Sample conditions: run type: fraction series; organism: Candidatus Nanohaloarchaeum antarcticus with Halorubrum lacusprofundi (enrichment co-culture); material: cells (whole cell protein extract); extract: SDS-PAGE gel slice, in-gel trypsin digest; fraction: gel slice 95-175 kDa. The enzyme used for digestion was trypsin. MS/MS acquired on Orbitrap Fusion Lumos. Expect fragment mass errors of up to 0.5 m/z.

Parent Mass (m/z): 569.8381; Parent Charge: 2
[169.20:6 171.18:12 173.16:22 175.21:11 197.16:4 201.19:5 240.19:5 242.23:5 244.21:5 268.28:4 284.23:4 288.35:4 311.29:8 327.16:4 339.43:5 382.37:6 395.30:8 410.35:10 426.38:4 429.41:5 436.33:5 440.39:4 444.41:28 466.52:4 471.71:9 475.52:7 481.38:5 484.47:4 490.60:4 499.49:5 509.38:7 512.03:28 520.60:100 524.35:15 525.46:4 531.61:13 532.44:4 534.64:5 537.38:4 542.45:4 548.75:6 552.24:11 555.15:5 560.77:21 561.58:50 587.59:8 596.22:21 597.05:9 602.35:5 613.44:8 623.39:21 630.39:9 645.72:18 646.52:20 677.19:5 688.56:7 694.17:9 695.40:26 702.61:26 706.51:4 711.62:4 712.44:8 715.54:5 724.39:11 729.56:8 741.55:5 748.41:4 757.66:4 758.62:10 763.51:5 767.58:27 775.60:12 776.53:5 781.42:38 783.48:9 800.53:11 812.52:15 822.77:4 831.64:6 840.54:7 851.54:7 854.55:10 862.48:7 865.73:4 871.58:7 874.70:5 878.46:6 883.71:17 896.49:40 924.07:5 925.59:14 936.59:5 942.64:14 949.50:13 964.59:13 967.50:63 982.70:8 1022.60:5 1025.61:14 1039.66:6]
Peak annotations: 169.20 = a2; 175.21 = y1; 197.16 = b2; 240.19 = a3; 268.28 = b3; 288.35 = y2; 311.29 = a4; 410.35 = b5; 444.41 = y3; 509.38 = b6; 520.60 = y10(2+); 542.45 = y4-NH3; 560.77 = prec-H2O(2+); 613.44 = y5-NH3; 630.39 = y5; 695.40 = b8; 712.44 = y6-NH3; 729.56 = y6; 783.48 = y7-NH3; 800.53 = y7; 851.54 = b9; 854.55 = y8-NH3; 871.58 = y8; 925.59 = y9-NH3; 942.64 = y9; 964.59 = b10; 1022.60 = y10-NH3; 1039.66 = y10
Peptide call: VPAAAVADRLR (secure, 99%)
Formula: C49H87N17O14 | Monoisotopic mass: 1137.6618 Da | Mass error: -0.2 ppm | Backbone bonds with an ion: 9 of 10 | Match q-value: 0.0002 | Precursor neutral mass: 1137.662 Da